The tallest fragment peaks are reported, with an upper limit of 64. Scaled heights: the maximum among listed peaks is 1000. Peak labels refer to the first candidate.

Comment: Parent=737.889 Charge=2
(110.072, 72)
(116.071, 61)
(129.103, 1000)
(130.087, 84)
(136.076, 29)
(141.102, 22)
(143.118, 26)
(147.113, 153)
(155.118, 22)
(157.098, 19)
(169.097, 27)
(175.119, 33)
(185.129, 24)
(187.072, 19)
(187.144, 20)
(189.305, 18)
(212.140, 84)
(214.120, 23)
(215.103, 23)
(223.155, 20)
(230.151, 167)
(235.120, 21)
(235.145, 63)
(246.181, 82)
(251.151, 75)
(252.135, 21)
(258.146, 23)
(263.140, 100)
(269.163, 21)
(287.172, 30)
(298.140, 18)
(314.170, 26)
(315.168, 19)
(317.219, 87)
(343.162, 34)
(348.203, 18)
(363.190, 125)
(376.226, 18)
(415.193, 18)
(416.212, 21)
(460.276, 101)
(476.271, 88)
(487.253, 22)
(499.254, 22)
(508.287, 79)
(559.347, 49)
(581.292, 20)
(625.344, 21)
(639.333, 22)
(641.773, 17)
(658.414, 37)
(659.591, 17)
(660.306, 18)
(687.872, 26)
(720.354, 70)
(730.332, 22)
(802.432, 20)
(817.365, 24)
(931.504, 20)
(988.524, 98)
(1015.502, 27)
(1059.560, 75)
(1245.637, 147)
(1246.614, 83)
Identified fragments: 147.113 [y1+], 246.181 [y2+], 317.219 [y3+], 460.276 [y4+], 559.347 [y5+], 658.414 [y6+], 931.504 [y9+], 988.524 [y10+], 1059.560 [y11+], 1245.637 [y13+], 230.151 [b2+], 287.172 [b3+], 416.212 [b4+], 487.253 [b5+], 817.365 [b9+], 1015.502 [b11+], 129.103 [y1-H2O+], 130.087 [y1-NH3+], 212.140 [b2-H2O+], 269.163 [b3-H2O+], 343.162 [b8-NH3++], 499.254 [b11-H2O++], 314.170 [int DVV], 315.168 [int KGE]
Hits:
* TKGEAGTGDVVE(me)AVK [0.90]
Molecular formula: C62H107N17O24
Calculated monoisotopic mass: 1473.7675 Da
Share of listed intensity explained: 62%
Cleavages seen: 11 of 14
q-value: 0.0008
From protein: Probable pyridoxal 5'-phosphate synthase subunit pdx-1 (pdx-1, Q9C1K6)
Observed mass: 1473.763 Da
Order taken from the database: T1-K2, T7-D9

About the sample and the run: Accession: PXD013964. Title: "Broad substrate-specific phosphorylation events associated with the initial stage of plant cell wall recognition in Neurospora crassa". Sample organism: Neurospora crassa. Sample details: strain: FGSC 2489; genotype: wild type; medium: Vogel's salts, pre-grown on 2% sucrose; treatment: cellobiose; dose: 0.5%; time: 2 minute. Peptides were generated by digestion with trypsin. MS instrument: Q Exactive.